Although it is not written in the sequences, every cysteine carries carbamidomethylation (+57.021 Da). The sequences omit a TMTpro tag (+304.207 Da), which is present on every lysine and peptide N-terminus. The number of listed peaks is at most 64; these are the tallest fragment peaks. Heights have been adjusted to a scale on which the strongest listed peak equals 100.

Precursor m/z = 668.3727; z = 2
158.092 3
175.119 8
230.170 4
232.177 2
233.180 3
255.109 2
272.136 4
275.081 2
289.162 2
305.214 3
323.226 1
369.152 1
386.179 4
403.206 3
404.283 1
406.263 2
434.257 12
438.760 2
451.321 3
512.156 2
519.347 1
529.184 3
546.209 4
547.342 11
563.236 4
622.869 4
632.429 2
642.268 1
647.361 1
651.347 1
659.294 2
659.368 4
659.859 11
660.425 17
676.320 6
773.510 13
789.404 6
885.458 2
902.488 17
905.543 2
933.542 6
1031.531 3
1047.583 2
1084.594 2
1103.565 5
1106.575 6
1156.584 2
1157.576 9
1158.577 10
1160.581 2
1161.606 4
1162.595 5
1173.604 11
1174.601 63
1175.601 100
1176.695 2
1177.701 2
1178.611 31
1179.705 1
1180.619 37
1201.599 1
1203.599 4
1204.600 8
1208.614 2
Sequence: ELLLCNNR - 0.99
Modified residues: only the fixed ones | Molecular formula: C50[13C]7H99N15[15N]2O17S | Cleavages seen: 7 of 7 | Taxon: Mus musculus | Observed mass: 1334.731 Da | Order not fixed by the main ion series: none
Peak labels: 158.092 [y1-NH3], 175.119 [y1], 272.136 [y2-NH3], 289.162 [y2], 305.214 [intact tag], 386.179 [y3-NH3], 403.206 [y3], 406.263 [a1], 434.257 [b1], 519.347 [a2], 546.209 [y4-NH3], 547.342 [b2], 563.236 [y4], 632.429 [a3], 659.294 [y5-NH3], 659.368 [p-H2O^2], 659.859 [p-NH3^2], 660.425 [b3], 676.320 [y5], 773.510 [b4], 789.404 [y6], 885.458 [y7-NH3], 902.488 [y7], 905.543 [a5], 933.542 [b5], 1047.583 [b6]

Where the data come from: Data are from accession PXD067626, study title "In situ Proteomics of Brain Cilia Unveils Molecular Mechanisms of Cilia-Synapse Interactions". Origin (species): Mus musculus. Sample conditions: extract: streptavidin-enriched biotinylated proteins; fraction: fraction 7. Proteins were cut into peptides with trypsin. Fragmentation = HCD.